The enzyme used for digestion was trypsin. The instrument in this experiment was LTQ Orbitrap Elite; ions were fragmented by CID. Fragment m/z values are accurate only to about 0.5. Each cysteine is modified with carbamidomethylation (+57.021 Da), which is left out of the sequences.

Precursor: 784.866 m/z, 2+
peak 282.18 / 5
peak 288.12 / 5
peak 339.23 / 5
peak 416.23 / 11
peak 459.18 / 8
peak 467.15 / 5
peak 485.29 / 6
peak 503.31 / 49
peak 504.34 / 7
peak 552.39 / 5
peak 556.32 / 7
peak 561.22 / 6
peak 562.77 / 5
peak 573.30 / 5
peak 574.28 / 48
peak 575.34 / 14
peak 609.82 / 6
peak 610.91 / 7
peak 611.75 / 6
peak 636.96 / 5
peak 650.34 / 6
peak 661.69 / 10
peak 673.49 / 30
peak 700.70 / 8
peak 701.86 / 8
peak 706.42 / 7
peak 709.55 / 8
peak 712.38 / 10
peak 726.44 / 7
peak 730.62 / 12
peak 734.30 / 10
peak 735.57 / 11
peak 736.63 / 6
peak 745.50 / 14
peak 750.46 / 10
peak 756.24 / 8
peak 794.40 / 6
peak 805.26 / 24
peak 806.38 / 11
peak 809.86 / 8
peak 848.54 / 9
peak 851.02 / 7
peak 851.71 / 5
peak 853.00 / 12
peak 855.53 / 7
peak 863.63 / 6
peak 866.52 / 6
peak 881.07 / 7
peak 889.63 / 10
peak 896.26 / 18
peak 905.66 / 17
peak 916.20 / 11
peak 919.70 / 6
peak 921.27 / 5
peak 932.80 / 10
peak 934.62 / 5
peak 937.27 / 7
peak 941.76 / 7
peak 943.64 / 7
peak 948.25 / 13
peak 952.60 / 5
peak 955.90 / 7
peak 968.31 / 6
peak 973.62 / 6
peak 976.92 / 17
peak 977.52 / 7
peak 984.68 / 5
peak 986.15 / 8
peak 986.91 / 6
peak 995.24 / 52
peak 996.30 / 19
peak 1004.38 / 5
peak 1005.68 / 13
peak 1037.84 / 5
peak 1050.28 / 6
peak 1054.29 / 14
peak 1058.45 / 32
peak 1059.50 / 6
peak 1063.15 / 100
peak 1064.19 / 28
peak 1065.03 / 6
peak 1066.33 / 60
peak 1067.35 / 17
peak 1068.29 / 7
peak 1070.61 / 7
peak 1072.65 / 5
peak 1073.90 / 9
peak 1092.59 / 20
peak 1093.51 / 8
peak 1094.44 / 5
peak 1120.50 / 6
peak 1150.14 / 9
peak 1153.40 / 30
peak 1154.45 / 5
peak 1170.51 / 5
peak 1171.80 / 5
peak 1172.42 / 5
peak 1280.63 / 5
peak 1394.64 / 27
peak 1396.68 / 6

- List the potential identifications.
  * [+27.9949]-AFTECCVVASQLR: good, 90%

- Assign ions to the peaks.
  288.12: y2, 416.23: y3, 459.18: b4-H2O, 485.29: y4-H2O, 503.31: y4, 504.34: y4 isotope, 556.32: y5-H2O, 574.28: y5, 575.34: y5 isotope, 661.69: y11++, 673.49: y6, 735.57: y12++, 896.26: b7, 995.24: b8, 996.30: b8 isotope, 1066.33: b9, 1067.35: b9 isotope, 1092.59: y9, 1093.51: y9 isotope, 1153.40: b10, 1154.45: b10 isotope, 1394.64: b12

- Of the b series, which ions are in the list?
  b7, b8, b9, b10 and b12.